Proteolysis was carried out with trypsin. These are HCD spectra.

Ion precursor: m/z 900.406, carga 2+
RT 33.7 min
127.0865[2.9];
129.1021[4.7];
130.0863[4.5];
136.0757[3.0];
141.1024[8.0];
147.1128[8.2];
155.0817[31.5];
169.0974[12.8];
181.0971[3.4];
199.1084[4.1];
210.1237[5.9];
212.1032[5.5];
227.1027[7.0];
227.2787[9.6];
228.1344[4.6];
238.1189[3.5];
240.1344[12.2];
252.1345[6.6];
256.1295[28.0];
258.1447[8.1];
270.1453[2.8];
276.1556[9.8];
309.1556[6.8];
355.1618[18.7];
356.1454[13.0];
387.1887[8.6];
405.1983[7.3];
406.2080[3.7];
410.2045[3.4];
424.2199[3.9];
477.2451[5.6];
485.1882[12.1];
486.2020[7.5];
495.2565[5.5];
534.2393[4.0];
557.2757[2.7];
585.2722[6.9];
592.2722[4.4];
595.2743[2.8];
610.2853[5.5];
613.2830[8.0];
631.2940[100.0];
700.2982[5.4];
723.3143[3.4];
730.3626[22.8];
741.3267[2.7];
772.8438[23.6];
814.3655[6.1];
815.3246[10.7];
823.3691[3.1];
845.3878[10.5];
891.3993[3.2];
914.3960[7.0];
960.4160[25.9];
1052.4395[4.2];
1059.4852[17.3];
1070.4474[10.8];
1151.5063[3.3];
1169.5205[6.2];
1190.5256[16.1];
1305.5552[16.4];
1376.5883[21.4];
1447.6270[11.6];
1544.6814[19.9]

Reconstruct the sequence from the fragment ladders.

The precursor's neutral mass is 1798.797 Da, given m/z 900.406 and charge 2+.

y fragments, read from the C-terminus, starting with one water and one proton (19.018):
y1 147.1128: +128.0950 = K
y2 276.1556: +129.0428 = E
y3 405.1983: +129.0427 = E
y4 534.2393: +129.0410 = E
y5 631.2940: +97.0547 = P
y6 730.3626: +99.0686 = V
y7 845.3878: +115.0252 = D
y8 960.4160: +115.0282 = D
y9 1059.4852: +99.0692 = V
y10 1190.5256: +131.0404 = M
y11 1305.5552: +115.0296 = D
y12 1376.5883: +71.0331 = A
y13 1447.6270: +71.0387 = A
y14 1544.6814: +97.0544 = P
Last y ion to whole peptide (MH+): 255.12 = residues not identified by this step

b ladder, starting at 1.007 for a proton, read from the N-terminus:
b2 155.0817: +154.0744 = perhaps G + P (order unknown)
b3 256.1295: +101.0478 = T
b5 424.2199: +168.0904 = perhaps A + P (order unknown)
b6 495.2565: +71.0366 = A
b7 610.2853: +115.0288 = D
b8 741.3267: +131.0414 = M
b ion 1070.4474: +329.1207 = residues not identified by this step
b ion 1169.5205: +99.0731 = V

Sequence with mass gaps: <154.0744>TPAADMVDDVPEEEK.

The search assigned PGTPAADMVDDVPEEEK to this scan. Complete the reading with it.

PG accounts for the 154.0744 gap (calc. 154.074).
Whole peptide: calculated 1798.793 Da, measured 1798.797.

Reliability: very strong, 99%
What each peak is: 631.2940 -> y5, 155.0817 -> b2, 256.1295 -> b3, 960.4160 -> y8, 772.8438 -> y14^2, 730.3626 -> y6, 1376.5883 -> y12, 1544.6814 -> y14, 355.1618 -> int(PAAD), 1059.4852 -> y9, 1305.5552 -> y11, 1190.5256 -> y10, 356.1454 -> int(PEE), 169.0974 -> int(PA), 240.1344 -> int(PAA), 485.1882 -> int(PEEE), 1447.6270 -> y13, 1070.4474 -> b11, 845.3878 -> y7, 276.1556 -> y2, 387.1887 -> y3-18, 147.1128 -> y1, 258.1447 -> y2-18, 613.2830 -> y5-18, 141.1024 -> int(PA-28), 486.2020 -> int(PAADM), 405.1983 -> y3, 227.1027 -> int(PE), 585.2722 -> int(PAADMV), 252.1345 -> int(TPA-18), 1169.5205 -> b12, 814.3655 -> y15-18^2, 477.2451 -> b6-18, 495.2565 -> b6, 610.2853 -> b7, 129.1021 -> y1-18, 228.1344 -> a3, 130.0863 -> y1-17, 592.2722 -> b7-18, 1052.4395 -> b11-18, 199.1084 -> int(TP), 534.2393 -> y4, 424.2199 -> b5, 406.2080 -> b5-18, 238.1189 -> b3-18, 723.3143 -> b8-18, 181.0971 -> int(TP-18), 1151.5063 -> b12-18, 891.3993 -> prec-18^2, 823.3691 -> y15^2, 127.0865 -> a2, 270.1453 -> int(TPA), 741.3267 -> b8